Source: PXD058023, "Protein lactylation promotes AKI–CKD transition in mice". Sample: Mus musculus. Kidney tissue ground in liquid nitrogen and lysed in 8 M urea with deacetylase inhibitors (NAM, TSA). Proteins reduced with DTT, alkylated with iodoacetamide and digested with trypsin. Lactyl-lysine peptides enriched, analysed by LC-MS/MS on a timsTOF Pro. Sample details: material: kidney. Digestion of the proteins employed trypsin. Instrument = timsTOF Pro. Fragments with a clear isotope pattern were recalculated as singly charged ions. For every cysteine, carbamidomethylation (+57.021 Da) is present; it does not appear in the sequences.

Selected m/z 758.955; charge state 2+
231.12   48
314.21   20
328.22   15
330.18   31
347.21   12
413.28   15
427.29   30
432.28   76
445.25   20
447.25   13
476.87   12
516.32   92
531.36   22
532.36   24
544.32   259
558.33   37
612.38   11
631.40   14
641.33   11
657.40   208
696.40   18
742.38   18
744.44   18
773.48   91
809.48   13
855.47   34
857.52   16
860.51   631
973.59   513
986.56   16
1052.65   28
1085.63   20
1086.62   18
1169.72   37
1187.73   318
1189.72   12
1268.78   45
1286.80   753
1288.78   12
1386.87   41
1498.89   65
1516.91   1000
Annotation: 231.12 (b2) | 314.21 (y3-NH3) | 328.22 (internal K[+86.0368]L) | 330.18 (b3) | 413.28 (internal VVK[+86.0368]) | 427.29 (internal VK[+86.0368]L) | 432.28 (y4) | 516.32 (a4) | 531.36 (y5) | 544.32 (b4) | 657.40 (b5) | 744.44 (b6) | 773.48 (y7) | 855.47 (b7-H2O) | 860.51 (y8) | 973.59 (y9) | 986.56 (b8) | 1085.63 (b9) | 1169.72 (y10-H2O) | 1187.73 (y10) | 1268.78 (y11-H2O) | 1286.80 (y11) | 1516.91 (parent)
Peptide: MVVK[+86.0368]LSEIVTLAK
Estimated probability: 90%
Competing matches: none
PTMs: hydroxyisobutyrylation on K4
Formula: C69H125N15O20S
Share of listed intensity explained: 92%
Bond coverage: 7 of 12
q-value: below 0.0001
Organism: Mus musculus
Precursor neutral mass: 1515.895 Da
Order not shown by the fragments: M1-V2, E7-I8, T10-K13